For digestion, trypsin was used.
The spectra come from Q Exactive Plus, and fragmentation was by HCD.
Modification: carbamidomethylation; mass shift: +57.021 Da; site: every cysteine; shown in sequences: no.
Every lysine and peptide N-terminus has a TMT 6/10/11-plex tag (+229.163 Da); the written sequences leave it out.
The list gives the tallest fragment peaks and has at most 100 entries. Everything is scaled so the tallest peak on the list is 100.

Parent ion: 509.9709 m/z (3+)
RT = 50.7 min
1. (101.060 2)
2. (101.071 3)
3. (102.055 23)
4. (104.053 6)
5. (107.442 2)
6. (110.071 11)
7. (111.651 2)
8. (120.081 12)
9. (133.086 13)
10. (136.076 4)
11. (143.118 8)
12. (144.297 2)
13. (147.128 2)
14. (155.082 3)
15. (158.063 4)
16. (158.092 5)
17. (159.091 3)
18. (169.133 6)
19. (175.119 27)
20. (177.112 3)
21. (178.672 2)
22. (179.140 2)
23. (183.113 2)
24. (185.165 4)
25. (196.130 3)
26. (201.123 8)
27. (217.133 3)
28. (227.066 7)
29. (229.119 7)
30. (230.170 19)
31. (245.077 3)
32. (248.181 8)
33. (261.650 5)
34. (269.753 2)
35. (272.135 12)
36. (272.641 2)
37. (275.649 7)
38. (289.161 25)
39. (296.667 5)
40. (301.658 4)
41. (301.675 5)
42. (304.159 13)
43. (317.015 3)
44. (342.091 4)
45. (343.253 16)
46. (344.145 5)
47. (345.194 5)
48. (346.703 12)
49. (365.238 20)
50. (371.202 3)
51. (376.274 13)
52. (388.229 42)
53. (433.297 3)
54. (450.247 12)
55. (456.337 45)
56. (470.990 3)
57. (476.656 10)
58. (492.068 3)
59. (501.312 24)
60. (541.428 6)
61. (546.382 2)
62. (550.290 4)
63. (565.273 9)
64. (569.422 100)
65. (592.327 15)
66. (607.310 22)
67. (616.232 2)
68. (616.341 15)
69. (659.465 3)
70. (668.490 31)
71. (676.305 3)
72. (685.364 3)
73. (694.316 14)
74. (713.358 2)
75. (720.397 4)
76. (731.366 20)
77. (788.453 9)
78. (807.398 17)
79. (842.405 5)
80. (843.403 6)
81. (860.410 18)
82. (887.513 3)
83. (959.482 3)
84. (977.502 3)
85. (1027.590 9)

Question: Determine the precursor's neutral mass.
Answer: First m/z − 1.00728, then × 3: 1526.891 Da.

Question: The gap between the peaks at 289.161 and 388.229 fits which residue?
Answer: Here the gap is 99.068, a match for valine (V) with its residue mass of 99.068.

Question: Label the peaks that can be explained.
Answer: 175.119 is y_1 | 289.161 is y_2 | 388.229 is y_3 | 501.312 is y_4 | 616.341 is y_5 | 731.366 is y_6 | 860.410 is y_7 | 959.482 is y_8 | 343.253 is b_1 | 456.337 is b_2 | 569.422 is b_3 | 668.490 is b_4 | 1027.590 is b_7 | 158.092 is y_1-17 | 272.135 is y_2-17 | 371.202 is y_3-17 | 713.358 is y_6-18 | 842.405 is y_7-18 | 541.428 is a_3 | 201.123 is int. VE-28 | 227.066 is int. ED-18 | 229.119 is int. VE | 245.077 is int. ED | 344.145 is int. VED | 102.055 is imm. E | 230.170 is tag ion

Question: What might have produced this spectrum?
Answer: LLLVEDDLVNR (0.99)

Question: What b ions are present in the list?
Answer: b1, b2, b3, b4 and b7.

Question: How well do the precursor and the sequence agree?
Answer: Theoretical m/z = 509.9696, thus error = +2.5 ppm.